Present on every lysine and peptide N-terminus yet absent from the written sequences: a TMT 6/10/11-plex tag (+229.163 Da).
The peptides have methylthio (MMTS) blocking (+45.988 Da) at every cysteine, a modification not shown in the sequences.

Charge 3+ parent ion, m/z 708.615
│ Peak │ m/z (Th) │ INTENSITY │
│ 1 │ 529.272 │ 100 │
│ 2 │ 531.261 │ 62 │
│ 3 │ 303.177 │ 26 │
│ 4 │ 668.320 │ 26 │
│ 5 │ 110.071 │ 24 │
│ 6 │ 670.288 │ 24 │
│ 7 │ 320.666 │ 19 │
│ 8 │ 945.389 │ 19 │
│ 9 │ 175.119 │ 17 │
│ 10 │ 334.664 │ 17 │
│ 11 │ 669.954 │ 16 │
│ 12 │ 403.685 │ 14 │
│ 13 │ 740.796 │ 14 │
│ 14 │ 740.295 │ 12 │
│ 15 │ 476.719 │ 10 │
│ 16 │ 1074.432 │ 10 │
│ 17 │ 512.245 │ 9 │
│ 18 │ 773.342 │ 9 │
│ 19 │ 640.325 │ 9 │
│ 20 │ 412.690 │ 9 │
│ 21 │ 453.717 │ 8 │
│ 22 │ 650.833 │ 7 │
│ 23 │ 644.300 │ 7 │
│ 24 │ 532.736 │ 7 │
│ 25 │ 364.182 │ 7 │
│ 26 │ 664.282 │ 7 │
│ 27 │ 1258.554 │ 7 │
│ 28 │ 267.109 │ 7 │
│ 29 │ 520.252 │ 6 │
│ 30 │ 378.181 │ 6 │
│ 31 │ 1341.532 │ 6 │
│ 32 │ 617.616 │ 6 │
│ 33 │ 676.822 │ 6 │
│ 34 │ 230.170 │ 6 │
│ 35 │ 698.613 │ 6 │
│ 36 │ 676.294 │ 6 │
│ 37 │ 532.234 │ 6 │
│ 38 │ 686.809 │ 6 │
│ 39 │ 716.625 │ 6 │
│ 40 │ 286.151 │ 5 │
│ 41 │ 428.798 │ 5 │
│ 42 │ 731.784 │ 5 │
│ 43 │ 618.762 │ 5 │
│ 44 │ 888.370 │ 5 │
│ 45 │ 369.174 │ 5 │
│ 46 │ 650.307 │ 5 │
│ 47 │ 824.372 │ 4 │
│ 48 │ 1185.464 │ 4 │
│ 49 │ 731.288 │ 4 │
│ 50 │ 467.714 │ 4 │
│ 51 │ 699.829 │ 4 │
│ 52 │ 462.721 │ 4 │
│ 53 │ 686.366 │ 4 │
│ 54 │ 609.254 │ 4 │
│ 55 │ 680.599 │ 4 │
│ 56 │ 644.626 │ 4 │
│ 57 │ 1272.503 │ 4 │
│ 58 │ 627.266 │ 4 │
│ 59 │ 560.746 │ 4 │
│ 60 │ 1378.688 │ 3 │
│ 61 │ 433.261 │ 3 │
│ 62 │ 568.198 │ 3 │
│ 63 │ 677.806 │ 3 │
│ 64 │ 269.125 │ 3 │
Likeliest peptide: EGDHS[Phospho]SQEGDEDPEQR
Match confidence: tentative
Alternative assignments: EGDHSS[Phospho]QEGDEDPEQR, speculative
Same sequence; the site is what is uncertain.
From protein: Histidine-rich calcium-binding protein (Hrc, Q9WVE4)
Protein's organism: Mus musculus
Neutral mass: 2122.823 Da
Marked peaks (first sequence):
529.272 y4
531.261 b3
303.177 y2
668.320 b4
110.071 immonium H
945.389 y8
175.119 y1
334.664 b4^2+
476.719 b7-H3PO4^2+
1074.432 y9
512.245 y4-NH3
773.342 y6
640.325 a4
412.690 b6-H3PO4^2+
644.300 y5
230.170 tag ion
286.151 y2-NH3
888.370 y7
369.174 b5-H3PO4^2+
650.307 b4-H2O
824.372 b6-H3PO4
1185.464 y10-NH3
1272.503 y11-NH3

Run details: The sample was sourced from Mus musculus. Sample details: strain: C57BL/6J; material: quadriceps muscle; extract: TiO2 phosphopeptide enrichment (acetyl-lysine flow-through); sex: female; mixed groups: young, aged, aged + Corylin, pooled reference. Protease used: trypsin. Spectra from Orbitrap Fusion Lumos.